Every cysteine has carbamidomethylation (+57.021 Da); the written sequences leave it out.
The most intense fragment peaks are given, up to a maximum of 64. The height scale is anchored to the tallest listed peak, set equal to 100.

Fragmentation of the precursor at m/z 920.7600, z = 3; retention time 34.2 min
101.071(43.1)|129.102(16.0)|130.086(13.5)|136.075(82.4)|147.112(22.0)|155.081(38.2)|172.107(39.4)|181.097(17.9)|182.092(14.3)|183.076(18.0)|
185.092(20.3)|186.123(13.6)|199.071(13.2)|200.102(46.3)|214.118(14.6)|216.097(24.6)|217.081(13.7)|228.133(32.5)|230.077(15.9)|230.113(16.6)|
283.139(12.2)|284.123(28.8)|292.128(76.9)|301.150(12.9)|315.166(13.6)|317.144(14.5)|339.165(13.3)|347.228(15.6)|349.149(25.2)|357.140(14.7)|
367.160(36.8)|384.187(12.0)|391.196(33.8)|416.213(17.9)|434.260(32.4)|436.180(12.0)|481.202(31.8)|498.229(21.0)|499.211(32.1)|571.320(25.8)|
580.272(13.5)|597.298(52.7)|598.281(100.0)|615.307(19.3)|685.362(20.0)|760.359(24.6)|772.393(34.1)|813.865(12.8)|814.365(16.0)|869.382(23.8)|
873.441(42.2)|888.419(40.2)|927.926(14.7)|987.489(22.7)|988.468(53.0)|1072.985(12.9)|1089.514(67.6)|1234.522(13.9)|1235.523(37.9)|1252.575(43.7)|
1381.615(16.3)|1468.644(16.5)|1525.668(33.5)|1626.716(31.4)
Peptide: QATTNVYQVQTGSEYTDTSNHSSLK isolated at M+1
Confidence: probable, 90%
Modifications: none; Chemical formula: C115H179N33O46; Bond coverage: 17 of 24; Stretches of unproven order: Q1-A2, T4-V6, Y7-Q10, S23-L24
Interpreted peaks:
- 147.11: y1
- 347.23: y3
- 434.26: y4
- 571.32: y5
- 685.36: y6
- 772.39: y7
- 873.44: y8
- 988.47: y9
- 1089.51: y10
- 1252.58: y11
- 1381.62: y12
- 1468.64: y13
- 1525.67: y14
- 1626.72: y15
- 813.87: y15^2
- 1072.99: y19^2
- 200.10: b2
- 301.15: b3
- 615.31: b6
- 129.10: y1-18
- 130.09: y1-17
- 869.38: y16-17^2
- 182.09: b2-18
- 183.08: b2-17
- 283.14: b3-18
- 284.12: b3-17
- 384.19: b4-18
- 498.23: b5-18
- 499.21: b5-17
- 597.30: b6-18
- 598.28: b6-17
- 760.36: b7-18
- 888.42: b8-18
- 987.49: b9-18
- 101.07: a1
- 172.11: a2
- 186.12: int(NV-28)
- 199.07: int(SE-18)
- 214.12: int(NV)
- 216.10: int(TN)
- 217.08: int(SE)
- 228.13: int(QV)
- 230.11: int(QT)
- 292.13: int(YQ)
- 315.17: int(TNV)
- 317.14: int(TTN)
- 391.20: int(VYQ)
- 416.21: int(TTNV)
- 136.08: imm. Y
- 814.37: y15^2 13C

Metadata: The sample derives from Homo sapiens. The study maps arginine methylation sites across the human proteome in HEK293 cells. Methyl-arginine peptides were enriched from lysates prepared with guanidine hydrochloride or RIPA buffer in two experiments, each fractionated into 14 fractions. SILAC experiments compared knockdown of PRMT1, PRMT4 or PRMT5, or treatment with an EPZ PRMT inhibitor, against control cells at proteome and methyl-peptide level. The sample: strain: HEK293; material: cells; extract: total proteome; method: SILAC labelling; fraction: 05. The enzyme used for digestion was trypsin. Fragmentation | HCD.